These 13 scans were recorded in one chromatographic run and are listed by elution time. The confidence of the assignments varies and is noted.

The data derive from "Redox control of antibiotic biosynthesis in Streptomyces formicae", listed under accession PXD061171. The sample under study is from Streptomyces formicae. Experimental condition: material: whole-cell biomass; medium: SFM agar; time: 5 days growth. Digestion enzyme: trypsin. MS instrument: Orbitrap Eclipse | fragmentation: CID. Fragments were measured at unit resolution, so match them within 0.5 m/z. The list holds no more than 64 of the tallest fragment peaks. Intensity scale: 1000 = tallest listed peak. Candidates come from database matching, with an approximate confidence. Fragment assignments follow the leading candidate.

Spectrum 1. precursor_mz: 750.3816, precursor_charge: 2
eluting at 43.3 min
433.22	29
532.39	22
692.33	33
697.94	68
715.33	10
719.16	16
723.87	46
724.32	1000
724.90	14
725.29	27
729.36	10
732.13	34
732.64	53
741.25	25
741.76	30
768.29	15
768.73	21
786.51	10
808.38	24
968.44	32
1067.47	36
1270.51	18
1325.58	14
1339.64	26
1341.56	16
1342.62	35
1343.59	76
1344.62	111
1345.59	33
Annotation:
mz,ion
808.38,y_7
968.44,y_8
1067.47,y_9
433.22,b_1
532.39,b_2
692.33,b_3
1325.58,b_9
Possible identities:
- (tmtpro)-QVC(cam)PYSNATR, 80%

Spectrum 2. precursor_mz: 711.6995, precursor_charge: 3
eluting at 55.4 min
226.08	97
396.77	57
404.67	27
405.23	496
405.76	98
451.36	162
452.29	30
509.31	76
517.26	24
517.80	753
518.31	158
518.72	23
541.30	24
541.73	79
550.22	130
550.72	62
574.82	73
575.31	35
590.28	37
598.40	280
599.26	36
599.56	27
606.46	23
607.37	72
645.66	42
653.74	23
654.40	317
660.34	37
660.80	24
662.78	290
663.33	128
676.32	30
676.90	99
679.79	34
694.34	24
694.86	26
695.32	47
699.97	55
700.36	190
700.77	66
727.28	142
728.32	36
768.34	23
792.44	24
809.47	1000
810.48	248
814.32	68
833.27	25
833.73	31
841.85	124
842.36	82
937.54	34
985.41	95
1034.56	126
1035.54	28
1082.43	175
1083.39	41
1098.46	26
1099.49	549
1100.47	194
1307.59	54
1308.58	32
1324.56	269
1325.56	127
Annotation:
mz,ion
451.36,y_1
226.08,y_1++
598.40,y_2
809.47,y_4
405.23,y_4++
937.54,y_5
1034.56,y_6
517.80,y_6++
574.82,y_7++
660.34,y_9++
727.28,b_4
814.32,b_5
985.41,b_7
1099.49,b_8
550.22,b_8++
1324.56,b_10
662.78,b_10++
768.34,b_12++
841.85,b_13++
792.44,y_4-NH3
694.86,y_10-H2O++
1082.43,b_8-NH3
541.30,b_8-H2O++
1307.59,b_10-NH3
653.74,b_10-H2O++
452.29,y_1 M+1
599.26,y_2 M+1
728.32,b_4 M+1
810.48,y_4 M+1
1035.54,y_6 M+1
1083.39,b_8-NH3 M+1
1100.47,b_8 M+1
1308.58,b_10-NH3 M+1
1325.56,b_10 M+1
Possible identities:
- (tmtpro)-SDGYSGNNPQPNFK(tmtpro), 99%
Modified residues: a TMTpro tag on the N-terminus and a TMTpro tag on K14; Chemical formula: C81[13C]14H143N21[15N]4O30; Peptide ends: one end was not made by the enzyme

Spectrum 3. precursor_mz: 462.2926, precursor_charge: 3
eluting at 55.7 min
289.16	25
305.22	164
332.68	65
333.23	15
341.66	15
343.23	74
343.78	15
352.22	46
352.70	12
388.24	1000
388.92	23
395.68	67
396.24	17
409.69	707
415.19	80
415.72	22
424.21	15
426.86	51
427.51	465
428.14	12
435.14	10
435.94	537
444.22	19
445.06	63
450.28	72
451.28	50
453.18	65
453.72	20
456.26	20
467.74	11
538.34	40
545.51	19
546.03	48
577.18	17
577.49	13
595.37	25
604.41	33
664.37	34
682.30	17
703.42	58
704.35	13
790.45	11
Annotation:
mz,ion
538.34,y_2
595.37,y_3
604.41,b_3
703.42,b_4
352.22,b_4++
790.45,b_5
664.37,y_4-H2O
343.23,b_4-H2O++
704.35,b_4 M+1
Possible identities:
- (tmtpro)-VVTVSGSK(tmtpro), 90%
Modified residues: a TMTpro tag on the N-terminus and a TMTpro tag on K8; Chemical formula: C49[13C]14H111N11[15N]4O18; Peptide ends: one end was not made by the enzyme

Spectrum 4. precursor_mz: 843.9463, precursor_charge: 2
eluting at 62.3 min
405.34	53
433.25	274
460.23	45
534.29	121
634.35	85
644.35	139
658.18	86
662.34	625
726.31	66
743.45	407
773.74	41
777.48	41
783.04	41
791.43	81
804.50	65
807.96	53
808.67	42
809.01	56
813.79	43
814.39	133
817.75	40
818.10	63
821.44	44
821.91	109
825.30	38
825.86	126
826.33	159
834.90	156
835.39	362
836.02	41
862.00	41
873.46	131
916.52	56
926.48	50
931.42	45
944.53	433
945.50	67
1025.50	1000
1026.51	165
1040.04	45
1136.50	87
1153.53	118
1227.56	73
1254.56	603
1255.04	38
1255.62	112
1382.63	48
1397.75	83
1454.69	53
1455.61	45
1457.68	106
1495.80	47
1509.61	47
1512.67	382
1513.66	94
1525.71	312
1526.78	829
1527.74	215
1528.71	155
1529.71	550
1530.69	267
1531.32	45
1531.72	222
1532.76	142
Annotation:
mz,ion
460.23,y_4
743.45,y_6
814.39,y_7
1025.50,y_9
1153.53,y_10
1254.56,y_11
433.25,b_1
534.29,b_2
662.34,b_3
873.46,b_5
944.53,b_6
1227.56,b_8
1397.75,b_10
1512.67,b_11
726.31,y_6-NH3
1136.50,y_10-NH3
644.35,b_3-H2O
926.48,b_6-H2O
1495.80,b_11-NH3
405.34,a_1
634.35,a_3
916.52,a_6
835.39,prec-H2O++
945.50,b_6 M+1
1026.51,y_9 M+1
1513.66,b_11 M+1
Possible identities:
- (tmtpro)-QTQPNAPWGLDR, 99%
Modified residues: a TMTpro tag on the N-terminus; Chemical formula: C68[13C]7H116N20[15N]2O22; Peptide ends: one end was not made by the enzyme

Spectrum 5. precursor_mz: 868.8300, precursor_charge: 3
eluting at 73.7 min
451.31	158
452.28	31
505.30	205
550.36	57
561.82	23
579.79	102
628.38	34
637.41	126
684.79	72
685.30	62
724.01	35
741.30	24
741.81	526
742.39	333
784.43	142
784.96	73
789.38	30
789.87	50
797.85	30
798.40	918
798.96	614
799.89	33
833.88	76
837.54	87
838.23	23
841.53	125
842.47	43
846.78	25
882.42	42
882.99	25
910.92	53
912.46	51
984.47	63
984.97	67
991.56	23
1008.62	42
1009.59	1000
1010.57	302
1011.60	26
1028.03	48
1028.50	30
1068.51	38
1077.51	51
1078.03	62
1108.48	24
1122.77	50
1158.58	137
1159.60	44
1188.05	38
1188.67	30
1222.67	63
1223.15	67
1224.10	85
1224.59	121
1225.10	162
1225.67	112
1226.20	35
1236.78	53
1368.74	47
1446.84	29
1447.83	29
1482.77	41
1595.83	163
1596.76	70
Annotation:
mz,ion
451.31,y_1
550.36,y_2
637.41,y_3
784.43,y_4
841.53,y_5
912.46,y_6
1009.59,y_7
505.30,y_7++
1122.77,y_8
561.82,y_8++
1236.78,y_9
1446.84,y_11
724.01,y_11++
1158.58,b_8
579.79,b_8++
1368.74,b_10
684.79,b_10++
1482.77,b_11
741.81,b_11++
1595.83,b_12
798.40,b_12++
882.42,b_14++
910.92,b_15++
984.47,b_16++
1077.51,b_18++
991.56,y_7-H2O
452.28,y_1 M+1
842.47,y_5 M+1
1010.57,y_7 M+1
1159.60,b_8 M+1
1447.83,y_11 M+1
1596.76,b_12 M+1
Possible identities:
- (tmtpro)-ARNPQTGEPINIPAGFSVK(tmtpro), 99%
Modified residues: a TMTpro tag on the N-terminus and a TMTpro tag on K19; Chemical formula: C104[13C]14H192N28[15N]4O33; Peptide ends: one end was not made by the enzyme

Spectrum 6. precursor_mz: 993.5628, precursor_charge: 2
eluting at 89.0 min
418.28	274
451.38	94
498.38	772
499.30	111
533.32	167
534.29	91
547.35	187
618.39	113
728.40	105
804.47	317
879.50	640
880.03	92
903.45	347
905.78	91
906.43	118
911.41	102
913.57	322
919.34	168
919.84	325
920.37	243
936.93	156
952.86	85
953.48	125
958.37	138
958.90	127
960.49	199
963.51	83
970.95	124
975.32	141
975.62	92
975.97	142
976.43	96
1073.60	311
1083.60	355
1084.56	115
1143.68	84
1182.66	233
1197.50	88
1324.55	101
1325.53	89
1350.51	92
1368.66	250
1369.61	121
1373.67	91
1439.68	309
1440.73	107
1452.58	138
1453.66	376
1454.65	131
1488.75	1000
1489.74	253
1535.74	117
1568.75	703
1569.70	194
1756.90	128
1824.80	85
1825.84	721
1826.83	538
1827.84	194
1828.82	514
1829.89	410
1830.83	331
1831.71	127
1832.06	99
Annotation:
mz,ion
498.38,y_4
913.57,y_8
1083.60,y_10
1182.66,y_11
1368.66,y_13
1439.68,y_14
1568.75,y_15
418.28,b_1
547.35,b_2
618.39,b_3
804.47,b_5
903.45,b_6
960.49,b_7
1073.60,b_8
1373.67,b_11
1488.75,b_12
879.50,b_14++
533.32,y_10-H2O++
499.30,y_4 M+1
1084.56,y_10 M+1
1369.61,y_13 M+1
1440.73,y_14 M+1
1489.74,b_12 M+1
1569.70,y_15 M+1
Possible identities:
- (tmtpro)-IEAGEVGISVNDLRPL, 99%
Modified residues: a TMTpro tag on the N-terminus; Chemical formula: C81[13C]7H149N21[15N]2O28; Peptide ends: one end was not made by the enzyme

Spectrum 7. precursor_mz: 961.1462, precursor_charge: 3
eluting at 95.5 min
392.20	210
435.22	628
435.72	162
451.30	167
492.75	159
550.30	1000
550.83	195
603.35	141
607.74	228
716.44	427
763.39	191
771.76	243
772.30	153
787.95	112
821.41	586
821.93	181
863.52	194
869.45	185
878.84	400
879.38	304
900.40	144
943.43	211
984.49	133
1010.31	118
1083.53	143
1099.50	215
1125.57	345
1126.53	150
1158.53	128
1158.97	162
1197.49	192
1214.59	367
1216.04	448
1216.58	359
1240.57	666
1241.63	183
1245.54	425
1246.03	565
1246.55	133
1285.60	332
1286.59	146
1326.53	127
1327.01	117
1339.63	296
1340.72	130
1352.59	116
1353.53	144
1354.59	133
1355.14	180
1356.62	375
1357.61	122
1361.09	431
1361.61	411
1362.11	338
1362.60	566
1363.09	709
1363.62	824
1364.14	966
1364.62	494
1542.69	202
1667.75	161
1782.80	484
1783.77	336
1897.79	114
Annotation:
mz,ion
451.30,y_1
869.45,y_4
435.22,y_4++
984.49,y_5
492.75,y_5++
1099.50,y_6
550.30,y_6++
1214.59,y_7
607.74,y_7++
1285.60,y_8
1356.62,y_9
1542.69,y_10
771.76,y_10++
821.41,y_11++
878.84,y_12++
1010.31,y_14++
1083.53,y_15++
1246.03,y_18++
392.20,b_1
603.35,b_3
716.44,b_4
863.52,b_5
1125.57,b_7
1240.57,b_8
1339.63,b_9
1667.75,b_12
1782.80,b_13
1897.79,b_14
1158.97,b_17++
1216.04,b_18++
1197.49,y_7-NH3 or y_17++
1126.53,b_7 M+1
1241.63,b_8 M+1
1286.59,y_8 M+1
1340.72,b_9 M+1
1357.61,y_9 M+1
1783.77,b_13 M+1
Possible identities:
- (tmtpro)-SPNIFFDDVWAAN(deam)DDFRDK(tmtpro), 99%
Modified residues: a TMTpro tag on the N-terminus, deamidation on N13 and a TMTpro tag on K19; Chemical formula: C119[13C]14H191N27[15N]4O40

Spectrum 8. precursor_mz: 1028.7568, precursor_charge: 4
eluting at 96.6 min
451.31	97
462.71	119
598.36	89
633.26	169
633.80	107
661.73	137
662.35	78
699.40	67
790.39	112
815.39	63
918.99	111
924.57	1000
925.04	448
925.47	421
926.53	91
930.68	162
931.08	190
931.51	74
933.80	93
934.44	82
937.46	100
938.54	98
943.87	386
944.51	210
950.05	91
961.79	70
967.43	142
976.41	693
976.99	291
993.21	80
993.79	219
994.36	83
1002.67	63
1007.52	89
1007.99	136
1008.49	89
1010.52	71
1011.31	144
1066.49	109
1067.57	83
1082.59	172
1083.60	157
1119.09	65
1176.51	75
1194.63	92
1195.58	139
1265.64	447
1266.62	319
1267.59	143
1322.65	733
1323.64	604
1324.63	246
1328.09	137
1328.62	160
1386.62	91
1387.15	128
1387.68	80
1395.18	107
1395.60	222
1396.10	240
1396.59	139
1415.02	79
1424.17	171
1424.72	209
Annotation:
mz,ion
451.31,y_1
598.36,y_2
699.40,y_3
924.57,y_5
1082.59,y_7
1195.58,y_8
1395.18,y_23++
1424.17,y_24++
790.39,b_4
937.46,b_5
1066.49,b_6
1194.63,b_7
1265.64,b_8
1322.65,b_9
1007.52,y_16-H2O++ or y_6-H2O
1067.57,b_6 M+1
1266.62,b_8 M+1
1323.64,b_9 M+1
Possible identities:
- (tmtpro)-WGLEFEQAGPPDEDGFPTTEASYSLGTPQTFK(tmtpro) picked at isotope +1, 90%
Modified residues: a TMTpro tag on the N-terminus and a TMTpro tag on K32; Chemical formula: C175[13C]14H274N38[15N]4O60

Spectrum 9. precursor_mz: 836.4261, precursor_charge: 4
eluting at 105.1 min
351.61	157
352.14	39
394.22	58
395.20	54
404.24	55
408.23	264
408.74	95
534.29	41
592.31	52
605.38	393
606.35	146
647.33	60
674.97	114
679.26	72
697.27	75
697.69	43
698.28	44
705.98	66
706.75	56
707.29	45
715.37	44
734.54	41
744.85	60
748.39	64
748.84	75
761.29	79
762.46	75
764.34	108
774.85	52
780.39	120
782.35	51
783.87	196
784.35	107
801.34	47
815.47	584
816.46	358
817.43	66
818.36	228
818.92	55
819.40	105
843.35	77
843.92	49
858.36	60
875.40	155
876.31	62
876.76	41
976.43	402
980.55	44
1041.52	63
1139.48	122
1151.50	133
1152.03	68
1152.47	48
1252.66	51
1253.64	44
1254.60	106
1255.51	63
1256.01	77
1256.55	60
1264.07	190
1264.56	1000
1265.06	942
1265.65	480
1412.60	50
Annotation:
mz,ion
404.24,y_3
647.33,y_6
761.29,y_7
818.36,y_8
875.40,y_9
1151.50,y_23++
1264.56,y_25++
605.38,b_2
351.61,b_3++
815.47,b_4
408.23,b_4++
1041.52,b_6
801.34,y_8-NH3
858.36,y_9-NH3
606.35,b_2 M+1
816.46,b_4 M+1
876.31,y_9 M+1
Possible identities:
- (tmtpro)-WNPLPEPAPGTDFVAGLWTLGGNGDATQR picked at isotope +1, 85%
Modified residues: a TMTpro tag on the N-terminus; Chemical formula: C145[13C]7H226N38[15N]2O45

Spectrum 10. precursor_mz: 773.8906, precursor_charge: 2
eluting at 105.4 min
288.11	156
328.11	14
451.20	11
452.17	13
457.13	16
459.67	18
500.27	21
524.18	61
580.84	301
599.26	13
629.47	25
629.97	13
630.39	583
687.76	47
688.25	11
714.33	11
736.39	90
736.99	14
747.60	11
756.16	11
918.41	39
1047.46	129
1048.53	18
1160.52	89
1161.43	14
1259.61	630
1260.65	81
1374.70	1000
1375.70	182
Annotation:
mz,ion
288.11,y_3
500.27,y_5
599.26,b_2
714.33,b_3
918.41,b_5
1047.46,b_6
524.18,b_6++
1160.52,b_7
1259.61,b_8
1374.70,b_9
687.76,b_9++
1048.53,b_6 M+1
1161.43,b_7 M+1
1260.65,b_8 M+1
1375.70,b_9 M+1
Possible identities:
- (tmtpro)-FFDGFELVDPG, 99%
Modified residues: a TMTpro tag on the N-terminus; Chemical formula: C68[13C]7H104N12[15N]2O21; Peptide ends: one end was not made by the enzyme

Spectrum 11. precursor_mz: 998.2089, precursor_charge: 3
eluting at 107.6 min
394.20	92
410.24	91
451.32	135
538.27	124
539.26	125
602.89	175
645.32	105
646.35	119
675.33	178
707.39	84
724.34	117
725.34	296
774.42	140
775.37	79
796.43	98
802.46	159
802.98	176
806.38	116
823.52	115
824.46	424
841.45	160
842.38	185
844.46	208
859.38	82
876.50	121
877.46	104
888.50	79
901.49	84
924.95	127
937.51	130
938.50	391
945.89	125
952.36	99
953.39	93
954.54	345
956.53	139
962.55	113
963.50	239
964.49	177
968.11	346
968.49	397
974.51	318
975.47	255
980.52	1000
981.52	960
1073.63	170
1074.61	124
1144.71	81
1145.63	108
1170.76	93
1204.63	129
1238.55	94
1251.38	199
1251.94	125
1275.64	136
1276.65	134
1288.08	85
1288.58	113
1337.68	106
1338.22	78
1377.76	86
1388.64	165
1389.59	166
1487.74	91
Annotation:
mz,ion
675.33,y_5
774.42,y_6
974.51,y_8
1073.63,y_9
1388.64,y_12
1487.74,y_13
876.50,b_7
963.50,b_8
1204.63,b_10
802.46,b_14++
924.95,b_16++
956.53,y_8-H2O
1144.71,y_10 or y_21++
775.37,y_6 M+1
964.49,b_8 M+1
1074.61,y_9 M+1
1389.59,y_12 M+1
Possible identities:
- (tmtpro)-VAGTATASQLATQVDEAVSLVSYHLR picked at isotope +1, 90%
Modified residues: a TMTpro tag on the N-terminus; Chemical formula: C124[13C]7H216N34[15N]2O43

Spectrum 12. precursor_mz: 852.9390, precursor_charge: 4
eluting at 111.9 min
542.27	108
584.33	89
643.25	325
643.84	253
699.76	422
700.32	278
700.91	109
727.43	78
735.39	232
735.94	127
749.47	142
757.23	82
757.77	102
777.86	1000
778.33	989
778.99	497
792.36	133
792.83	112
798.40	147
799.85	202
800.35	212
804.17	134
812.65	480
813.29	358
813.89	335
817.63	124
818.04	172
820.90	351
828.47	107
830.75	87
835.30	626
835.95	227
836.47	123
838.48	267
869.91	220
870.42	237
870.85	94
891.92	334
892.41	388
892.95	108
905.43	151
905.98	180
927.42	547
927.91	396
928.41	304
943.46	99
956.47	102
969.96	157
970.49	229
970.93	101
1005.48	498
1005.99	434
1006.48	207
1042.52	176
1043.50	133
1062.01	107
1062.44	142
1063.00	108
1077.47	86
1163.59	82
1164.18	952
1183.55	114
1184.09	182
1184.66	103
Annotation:
mz,ion
927.42,y_9
777.86,y_14++
813.29,y_15++
869.91,y_16++
905.43,y_17++
969.96,y_18++
1062.44,y_20++
1183.55,y_22++
727.43,b_4
828.47,b_5
943.46,b_6
1042.52,b_7
892.41,b_14++
927.91,b_15++
542.27,y_5-NH3 or y_10++
1005.48,y_19++ or b_17++
1043.50,b_7 M+1
Possible identities:
- (tmtpro)-FAGFTDVNELAEAIAGVWERPAAEVNGNR picked at isotope +1, 55%
- (tmtpro)-FAGFTDVN(deam)ELAEAIAGVWERPAAEVNGNR, 40%

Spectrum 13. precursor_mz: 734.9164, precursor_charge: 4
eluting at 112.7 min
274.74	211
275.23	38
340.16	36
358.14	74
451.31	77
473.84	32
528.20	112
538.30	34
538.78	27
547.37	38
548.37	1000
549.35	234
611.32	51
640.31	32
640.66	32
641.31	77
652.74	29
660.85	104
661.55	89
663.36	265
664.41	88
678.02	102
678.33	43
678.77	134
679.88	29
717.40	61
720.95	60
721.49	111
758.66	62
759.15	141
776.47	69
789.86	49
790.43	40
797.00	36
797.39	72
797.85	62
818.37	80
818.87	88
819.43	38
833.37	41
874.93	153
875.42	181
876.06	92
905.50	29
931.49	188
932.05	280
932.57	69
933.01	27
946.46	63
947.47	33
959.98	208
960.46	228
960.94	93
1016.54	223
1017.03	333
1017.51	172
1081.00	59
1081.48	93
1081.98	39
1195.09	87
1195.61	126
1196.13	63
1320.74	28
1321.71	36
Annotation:
mz,ion
960.46,y_10
1195.61,y_24++
875.42,b_15++
931.49,b_16++
1016.54,b_18++
717.40,y_7-H2O
Possible identities:
- (tmtpro)-GALIGADFTADGLLELLGAPAYAALAR picked at isotope +2, 60%